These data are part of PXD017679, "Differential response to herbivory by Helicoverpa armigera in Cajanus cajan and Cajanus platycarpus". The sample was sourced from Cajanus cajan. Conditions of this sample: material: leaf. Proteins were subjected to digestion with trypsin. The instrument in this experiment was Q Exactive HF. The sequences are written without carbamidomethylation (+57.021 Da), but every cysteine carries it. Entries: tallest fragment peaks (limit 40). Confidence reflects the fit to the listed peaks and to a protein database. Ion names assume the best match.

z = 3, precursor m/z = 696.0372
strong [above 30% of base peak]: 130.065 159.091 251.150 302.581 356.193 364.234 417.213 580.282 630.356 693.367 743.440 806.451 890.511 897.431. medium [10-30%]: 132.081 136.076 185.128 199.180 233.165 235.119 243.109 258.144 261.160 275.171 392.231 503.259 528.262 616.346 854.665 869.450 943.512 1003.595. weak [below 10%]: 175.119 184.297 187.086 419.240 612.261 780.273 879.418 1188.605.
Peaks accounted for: Imm-W (159.091), b2 (185.128), y2-NH3 (258.144), y2 (275.171), int(LNQ) (356.193), b4 (419.240), int(FLNQ) (503.259), int(PHVM[Oxidation]M) (612.261), y5 (630.356), y6 (743.440), b8-H2O (879.418), y7 (890.511), b8 (897.431), y8 (1003.595)
Best hit: IAPHVM[Oxidation]MTWIFLNQIQK
How sure: 65%
Close rivals: IAPHVMM[Oxidation]TWIFLNQIQK, probability 30%
Species: Cajanus cajan | Observed mass: 2085.090 Da